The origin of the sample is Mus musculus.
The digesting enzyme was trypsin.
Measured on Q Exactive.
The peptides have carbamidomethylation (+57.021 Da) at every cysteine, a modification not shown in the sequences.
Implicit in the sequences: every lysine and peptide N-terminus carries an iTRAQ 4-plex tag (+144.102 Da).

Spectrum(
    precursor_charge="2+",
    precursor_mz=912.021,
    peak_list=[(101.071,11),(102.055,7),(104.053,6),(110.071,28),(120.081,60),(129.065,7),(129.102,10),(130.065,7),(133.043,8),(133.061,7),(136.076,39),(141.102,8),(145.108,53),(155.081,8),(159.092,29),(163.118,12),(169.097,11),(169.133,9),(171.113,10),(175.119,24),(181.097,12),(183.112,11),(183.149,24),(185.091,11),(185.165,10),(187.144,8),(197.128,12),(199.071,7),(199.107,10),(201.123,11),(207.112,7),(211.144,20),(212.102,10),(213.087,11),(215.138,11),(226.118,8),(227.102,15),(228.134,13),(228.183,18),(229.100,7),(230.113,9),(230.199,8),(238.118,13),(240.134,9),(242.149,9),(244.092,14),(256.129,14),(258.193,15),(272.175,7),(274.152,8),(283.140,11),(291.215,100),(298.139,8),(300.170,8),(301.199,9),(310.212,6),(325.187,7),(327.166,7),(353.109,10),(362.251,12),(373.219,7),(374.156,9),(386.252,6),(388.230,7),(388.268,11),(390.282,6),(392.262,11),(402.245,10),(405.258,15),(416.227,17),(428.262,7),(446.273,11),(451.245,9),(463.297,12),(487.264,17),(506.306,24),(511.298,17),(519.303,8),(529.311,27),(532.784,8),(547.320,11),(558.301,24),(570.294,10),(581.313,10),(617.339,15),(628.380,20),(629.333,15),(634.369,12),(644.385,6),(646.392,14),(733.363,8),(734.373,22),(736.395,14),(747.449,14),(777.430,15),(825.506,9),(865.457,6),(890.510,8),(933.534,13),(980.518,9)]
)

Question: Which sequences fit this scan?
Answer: LTSTVMLWLQTNK
ID confidence: confident

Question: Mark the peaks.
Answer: 101.071 Imm-Q, 104.053 Imm-M, 145.108 intact tag, 159.092 Imm-W, 230.199 a1, 258.193 b1, 291.215 y1, 388.230 y2-NH3, 405.258 y2, 428.262 b3-H2O, 446.273 b3, 506.306 y3, 529.311 b4-H2O, 547.320 b4, 617.339 y4-NH3, 628.380 b5-H2O, 634.369 y4, 646.392 b5, 747.449 y5, 777.430 b6, 890.510 b7, 933.534 y6